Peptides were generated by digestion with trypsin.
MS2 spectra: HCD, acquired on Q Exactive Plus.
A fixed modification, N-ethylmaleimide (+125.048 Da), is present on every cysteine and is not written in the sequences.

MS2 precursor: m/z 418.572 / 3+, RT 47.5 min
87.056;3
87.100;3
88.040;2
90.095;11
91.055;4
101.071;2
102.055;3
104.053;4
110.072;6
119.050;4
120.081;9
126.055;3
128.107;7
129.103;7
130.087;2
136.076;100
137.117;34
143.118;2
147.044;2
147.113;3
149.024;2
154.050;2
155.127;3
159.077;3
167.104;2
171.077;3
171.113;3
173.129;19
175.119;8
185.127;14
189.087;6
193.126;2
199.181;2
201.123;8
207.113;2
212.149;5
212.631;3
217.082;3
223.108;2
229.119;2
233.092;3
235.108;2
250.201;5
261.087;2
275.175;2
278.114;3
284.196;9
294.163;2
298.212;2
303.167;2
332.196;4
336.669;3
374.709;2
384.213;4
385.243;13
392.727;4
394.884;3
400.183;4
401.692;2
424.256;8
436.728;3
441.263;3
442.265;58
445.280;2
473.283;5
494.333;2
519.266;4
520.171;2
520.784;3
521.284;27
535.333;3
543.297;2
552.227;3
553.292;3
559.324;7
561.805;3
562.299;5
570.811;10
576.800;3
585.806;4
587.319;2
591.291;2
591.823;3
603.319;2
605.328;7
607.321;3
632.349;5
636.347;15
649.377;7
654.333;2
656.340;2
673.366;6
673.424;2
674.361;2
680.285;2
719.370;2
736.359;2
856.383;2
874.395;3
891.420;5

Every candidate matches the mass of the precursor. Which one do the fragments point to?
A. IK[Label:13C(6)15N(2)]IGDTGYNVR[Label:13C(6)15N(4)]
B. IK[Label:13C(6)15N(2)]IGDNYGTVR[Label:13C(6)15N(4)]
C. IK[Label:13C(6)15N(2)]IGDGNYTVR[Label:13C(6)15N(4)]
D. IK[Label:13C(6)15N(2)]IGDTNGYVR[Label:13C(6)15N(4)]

B, IK[Label:13C(6)15N(2)]IGDNYGTVR[Label:13C(6)15N(4)]. In terms of matched b and y ions, the counts are 7 for A, 13 for B, 9 for C and 7 for D.

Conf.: 0.99
Assigned peaks: 185.127 -> y1+ | 284.196 -> y2+ | 385.243 -> y3+ | 193.126 -> y3++ | 442.265 -> y4+ | 605.328 -> y5+ | 303.167 -> y5++ | 719.370 -> y6+ | 891.420 -> y8+ | 570.811 -> y10++ | 250.201 -> b2+ | 535.333 -> b5+ | 649.377 -> b6+ | 424.256 -> y4-H2O+ | 212.631 -> y4-H2O++ | 587.319 -> y5-H2O+ | 294.163 -> y5-H2O++ | 874.395 -> y8-NH3+ | 561.805 -> y10-H2O++ | 562.299 -> y10-NH3++ | 632.349 -> b6-NH3+ | 143.118 -> internal IG-CO | 159.077 -> internal GT | 171.113 -> internal IG | 173.129 -> internal TV-CO | 201.123 -> internal TV | 278.114 -> internal NY | 400.183 -> internal IGDN | 87.056 -> imm N | 88.040 -> imm D | 136.076 -> imm Y